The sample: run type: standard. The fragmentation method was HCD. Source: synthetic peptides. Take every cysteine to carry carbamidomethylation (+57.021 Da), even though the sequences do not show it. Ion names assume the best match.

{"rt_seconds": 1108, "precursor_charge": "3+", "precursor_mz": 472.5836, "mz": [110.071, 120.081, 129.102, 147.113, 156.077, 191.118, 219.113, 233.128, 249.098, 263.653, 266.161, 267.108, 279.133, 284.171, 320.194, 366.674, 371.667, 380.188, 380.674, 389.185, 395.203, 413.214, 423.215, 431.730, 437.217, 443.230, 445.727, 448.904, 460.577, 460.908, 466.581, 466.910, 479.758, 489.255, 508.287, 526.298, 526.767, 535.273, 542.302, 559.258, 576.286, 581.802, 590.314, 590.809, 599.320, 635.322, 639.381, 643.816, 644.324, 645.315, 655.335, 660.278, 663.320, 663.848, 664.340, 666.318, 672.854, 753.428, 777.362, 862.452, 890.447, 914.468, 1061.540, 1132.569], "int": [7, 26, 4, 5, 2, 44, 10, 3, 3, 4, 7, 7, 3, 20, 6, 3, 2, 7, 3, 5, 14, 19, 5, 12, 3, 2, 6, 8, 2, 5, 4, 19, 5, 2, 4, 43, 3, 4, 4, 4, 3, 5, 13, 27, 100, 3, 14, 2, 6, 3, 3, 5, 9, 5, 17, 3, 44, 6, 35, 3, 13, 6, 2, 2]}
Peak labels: y1 = 147.113, y2 = 284.171, y3 = 413.214, y4 = 526.298, y4++ = 263.653, y5 = 639.381, y5++ = 320.194, y6 = 753.428, y9++ = 542.302, y10++ = 599.320, y11++ = 672.854, y11+++ = 448.904, b2 = 219.113, b4 = 489.255, b5 = 576.286, b6 = 663.320, b7 = 777.362, b7++ = 389.185, b8 = 890.447, b8++ = 445.727, b10 = 1132.569, b11++ = 635.322, y1-H2O = 129.102, y2-H2O = 266.161, y3-H2O = 395.203, y4-H2O = 508.287, y10-H2O++ = 590.314, y10-NH3++ = 590.809, y11-H2O++ = 663.848, y11-NH3++ = 664.340, b5-NH3 = 559.258, b6-H2O = 645.315, b7-NH3++ = 380.674, b8-NH3++ = 437.217, a2 = 191.118, a8 = 862.452, precursor-H2O+++ = 466.581, precursor-NH3+++ = 466.910, internal-EH-H2O = 249.098, internal-EH = 267.108, immonium H = 110.071, immonium F = 120.081
Best hit: AFNRSSNLIEHK, probability 0.99
Molecular formula: C61H98N20O19 | Precursor mass error: -1.9 ppm | Explained intensity: 87% | Measured neutral mass: 1414.729 Da